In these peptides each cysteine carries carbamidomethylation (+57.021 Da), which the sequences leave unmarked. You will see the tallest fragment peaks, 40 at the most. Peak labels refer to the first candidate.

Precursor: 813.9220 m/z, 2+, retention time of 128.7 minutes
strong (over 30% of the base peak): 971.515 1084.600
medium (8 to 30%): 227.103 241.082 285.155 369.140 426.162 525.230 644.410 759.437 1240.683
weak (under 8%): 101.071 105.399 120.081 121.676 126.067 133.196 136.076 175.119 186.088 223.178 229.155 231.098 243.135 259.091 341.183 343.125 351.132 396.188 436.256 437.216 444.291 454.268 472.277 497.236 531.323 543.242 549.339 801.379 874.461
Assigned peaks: 175.12 y(1), 444.29 y(4), 531.32 y(5), 644.41 y(6), 759.44 y(7), 874.46 y(8), 971.52 y(9), 1084.60 y(10), 1240.68 y(12), 259.09 b(2), 543.24 b(5), 241.08 b(2)-H2O, 369.14 b(3)-H2O, 426.16 b(4)-H2O, 525.23 b(5)-H2O, 231.10 a(2), 186.09 QG internal, 285.16 QGV internal, 101.07 Q immonium
Sequence: EEQGVLPDDLSGVIR
Conf.: 99%
Other possibilities: none close
Mods: none
Molecular formula: C69H115N19O26
Monoisotopic mass: 1625.8261 Da
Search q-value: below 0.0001
Protein match: Guanine nucleotide-binding protein G(i) subunit alpha-2 (GNAI2, P04899)
Location: 115-129
Organism: Homo sapiens
Measured neutral mass: 1625.829 Da
Residues the ladder does not order: G4-V5, G12-I14

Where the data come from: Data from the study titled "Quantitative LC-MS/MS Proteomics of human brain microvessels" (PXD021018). The analysed material came from Homo sapiens. Experimental condition: material: brain microvessels; extract: tryptic peptides (FASP). The digestion used trypsin. Peptides were fragmented with HCD and the spectra were recorded on Q Exactive HF.